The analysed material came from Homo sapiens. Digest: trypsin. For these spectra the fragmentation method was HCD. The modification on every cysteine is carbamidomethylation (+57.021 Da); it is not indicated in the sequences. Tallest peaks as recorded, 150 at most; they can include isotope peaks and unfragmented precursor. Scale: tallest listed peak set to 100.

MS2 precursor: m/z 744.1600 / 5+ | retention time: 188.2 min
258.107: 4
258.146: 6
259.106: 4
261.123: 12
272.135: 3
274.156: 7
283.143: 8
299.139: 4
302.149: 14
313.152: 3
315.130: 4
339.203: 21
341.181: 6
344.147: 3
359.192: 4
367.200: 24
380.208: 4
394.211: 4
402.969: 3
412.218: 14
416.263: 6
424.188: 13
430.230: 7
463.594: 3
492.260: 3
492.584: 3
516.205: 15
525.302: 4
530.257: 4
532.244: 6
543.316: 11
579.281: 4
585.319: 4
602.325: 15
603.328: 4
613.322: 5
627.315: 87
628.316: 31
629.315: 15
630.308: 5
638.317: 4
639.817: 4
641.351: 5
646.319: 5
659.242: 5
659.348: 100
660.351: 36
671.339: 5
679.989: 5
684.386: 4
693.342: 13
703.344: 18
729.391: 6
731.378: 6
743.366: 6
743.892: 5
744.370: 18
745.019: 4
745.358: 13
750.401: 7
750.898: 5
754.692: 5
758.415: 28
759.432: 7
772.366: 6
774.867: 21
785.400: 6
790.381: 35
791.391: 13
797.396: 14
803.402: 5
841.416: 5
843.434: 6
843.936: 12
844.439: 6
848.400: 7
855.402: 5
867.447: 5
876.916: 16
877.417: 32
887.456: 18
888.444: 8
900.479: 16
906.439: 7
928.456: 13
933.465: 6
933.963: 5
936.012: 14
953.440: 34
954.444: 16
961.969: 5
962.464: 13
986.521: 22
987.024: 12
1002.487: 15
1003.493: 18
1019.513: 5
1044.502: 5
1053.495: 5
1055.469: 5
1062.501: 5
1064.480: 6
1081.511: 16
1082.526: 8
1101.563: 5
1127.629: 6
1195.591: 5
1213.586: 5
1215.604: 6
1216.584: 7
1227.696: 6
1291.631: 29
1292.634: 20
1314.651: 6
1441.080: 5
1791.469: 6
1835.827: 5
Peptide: RDEDKDKVGNVEYFGLGNSPGFPLQYYPYYGK as its M+1 isotope
Reliability: 85%
Not ruled out: RDEDKDKVGNVEYFGLGN[Deamidated]SPGFPLQYYPYYGK, probability 5%
Molecular formula: C172H243N41O52 | Share of listed intensity explained: 43% | Protein match: Sodium/potassium-transporting ATPase subunit beta-1 (ATP1B1, P05026) | Location: 217-248 | Protein's organism: Homo sapiens | Observed mass: 3715.764 Da (M+1 peak) | Residues whose order the peaks leave open: R1-D2, E3-D4, K5-N10, V11-E12, N18-S19, P20-F22, Y30-K32
Assignments (top candidate): y3 = 367.200, y4 = 530.257, y5 = 627.315, y6 = 790.381, y7 = 953.440, y8 = 1081.511, y10 = 1291.631, y10++ = 646.319, b2 = 272.135, b4 = 516.205, b10++ = 579.281, b12++ = 693.342, b13++ = 774.867, b14++ = 848.400, b15++ = 876.916, b16++ = 933.465, b17++ = 961.969, b19++ = 1062.501, b23+++ = 841.416, y8-NH3 = 1064.480, y18-NH3++ = 1002.487, b19-H2O++ = 1053.495, int(GNS) = 259.106, int(PGF) = 302.149, int(PLQ) = 339.203, int(YYP) = 424.188, y5 isotope = 628.316, y5 2nd isotope = 629.315, y6 isotope = 791.391, b15++ isotope = 877.417, b16++ isotope = 933.963, y7 isotope = 954.444, b17++ isotope = 962.464, y10 isotope = 1292.634